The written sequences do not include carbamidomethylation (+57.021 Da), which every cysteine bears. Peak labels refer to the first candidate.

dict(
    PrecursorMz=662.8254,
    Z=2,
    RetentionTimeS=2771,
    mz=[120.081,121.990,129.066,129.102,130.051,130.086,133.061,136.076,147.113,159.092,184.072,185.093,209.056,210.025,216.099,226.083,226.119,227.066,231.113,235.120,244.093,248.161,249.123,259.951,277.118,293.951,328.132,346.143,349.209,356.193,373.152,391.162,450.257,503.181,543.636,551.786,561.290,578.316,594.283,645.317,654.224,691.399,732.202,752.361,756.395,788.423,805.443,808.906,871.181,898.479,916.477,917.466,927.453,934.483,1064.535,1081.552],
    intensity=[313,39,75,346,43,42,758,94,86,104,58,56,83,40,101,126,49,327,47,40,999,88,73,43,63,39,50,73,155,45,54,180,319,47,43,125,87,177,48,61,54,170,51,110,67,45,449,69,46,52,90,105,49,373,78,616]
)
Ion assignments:
244.093  b2
1081.552  y9
805.443  y7
934.483  y8
129.102  y1-H2O
227.066  b2-NH3
450.257  y4
120.081  F immonium
391.162  b3
578.316  y5
691.399  y6
349.209  y3
226.083  b2-H2O
917.466  y8-NH3
216.099  a2
916.477  y8-H2O
248.161  y2
561.290  y5-NH3
147.113  y1
1064.535  y9-NH3
249.123  internal FE-CO
277.118  internal FE
373.152  b3-H2O
503.181  b4-NH3
356.193  internal NLQ
788.423  y7-NH3
130.086  y1-NH3
Potential peptides:
1. DQFENLQTTTK	very high, 99%
Formula: C56H89N15O22; Calculated mass: 1323.6307 Da; Error: +4.2 ppm; Share of listed intensity explained: 69%; Bond coverage: 9 of 10; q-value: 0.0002; Taxon: Trichoplusia ni; Precursor neutral mass: 1323.636 Da; Stretches of unproven order: D1-Q2

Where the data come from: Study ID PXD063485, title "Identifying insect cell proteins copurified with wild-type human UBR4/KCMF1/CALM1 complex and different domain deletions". The sample was prepared from Trichoplusia ni. Conditions of this sample: strain: High Five cells; material: purified recombinant human UBR4/KCMF1/CALM1 complex with copurified insect proteins; extract: HisTrap affinity and size-exclusion purification. Cleaved with Asp-N. These are HCD spectra acquired on Orbitrap Exploris 480.